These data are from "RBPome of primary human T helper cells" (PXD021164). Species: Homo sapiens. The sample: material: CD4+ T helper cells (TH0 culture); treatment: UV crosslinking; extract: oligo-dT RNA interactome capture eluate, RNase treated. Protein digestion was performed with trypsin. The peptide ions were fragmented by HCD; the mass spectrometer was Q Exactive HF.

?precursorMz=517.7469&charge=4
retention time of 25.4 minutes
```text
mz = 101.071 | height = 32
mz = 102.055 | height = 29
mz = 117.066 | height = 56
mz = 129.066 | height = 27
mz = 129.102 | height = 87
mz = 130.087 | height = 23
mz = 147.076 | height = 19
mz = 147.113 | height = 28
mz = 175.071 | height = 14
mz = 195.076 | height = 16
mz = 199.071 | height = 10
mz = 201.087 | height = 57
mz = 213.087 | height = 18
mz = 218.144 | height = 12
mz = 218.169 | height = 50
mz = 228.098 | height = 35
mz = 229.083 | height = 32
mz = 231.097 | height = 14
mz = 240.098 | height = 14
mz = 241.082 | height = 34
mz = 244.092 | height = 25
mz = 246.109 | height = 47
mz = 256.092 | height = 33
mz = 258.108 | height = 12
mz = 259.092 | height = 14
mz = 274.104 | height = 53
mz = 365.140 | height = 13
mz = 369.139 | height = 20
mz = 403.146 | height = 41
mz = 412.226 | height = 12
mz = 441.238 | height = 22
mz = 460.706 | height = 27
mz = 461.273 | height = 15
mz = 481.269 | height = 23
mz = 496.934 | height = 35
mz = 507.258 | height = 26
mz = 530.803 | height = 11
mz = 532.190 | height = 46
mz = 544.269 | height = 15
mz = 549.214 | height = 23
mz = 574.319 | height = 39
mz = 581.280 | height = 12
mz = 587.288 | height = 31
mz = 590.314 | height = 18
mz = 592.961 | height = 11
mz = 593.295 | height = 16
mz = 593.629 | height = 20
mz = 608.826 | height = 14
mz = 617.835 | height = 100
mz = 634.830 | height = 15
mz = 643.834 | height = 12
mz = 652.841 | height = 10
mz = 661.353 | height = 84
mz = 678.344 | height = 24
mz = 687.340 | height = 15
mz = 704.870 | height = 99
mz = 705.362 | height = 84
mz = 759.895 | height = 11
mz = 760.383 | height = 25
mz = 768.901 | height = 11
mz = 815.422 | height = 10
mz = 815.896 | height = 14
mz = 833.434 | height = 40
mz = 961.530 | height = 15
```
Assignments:
101.071	imm(Q)
102.055	imm(E)
117.066	a(1)
129.102	y(1)-H2O
130.087	y(1)-NH3
147.076	int(SS-CO)
147.113	y(1)
175.071	int(SS)
213.087	int(ET-H2O)
231.097	int(ET)
240.098	int(EQ-H2O)
241.082	int(EE-H2O)
246.109	a(2)
256.092	b(2)-H2O
258.108	int(EQ)
259.092	int(EE)
274.104	b(2)
403.146	b(3)
412.226	y(11)^3+
441.238	y(12)^3+
461.273	y(4)
481.269	y(8)^2+
530.803	y(9)^2+
532.190	b(4)
574.319	y(10)^2+
590.314	y(5)
608.826	y(11)-H2O^2+
617.835	y(11)^2+
652.841	y(12)-NH3^2+
661.353	y(12)^2+
704.870	y(13)^2+
759.895	y(14)-H2O^2+
760.383	y(14)-NH3^2+
768.901	y(14)^2+
815.422	y(7)-H2O
833.434	y(7)
961.530	y(8)
Interpretation: (cam)-SEEEQSSSSVKKDETNVK
Match probability: 0.65
Other contenders: SE(cam)EEQSSSSVKKDETNVK - 0.10
The doubt is over which residue is modified.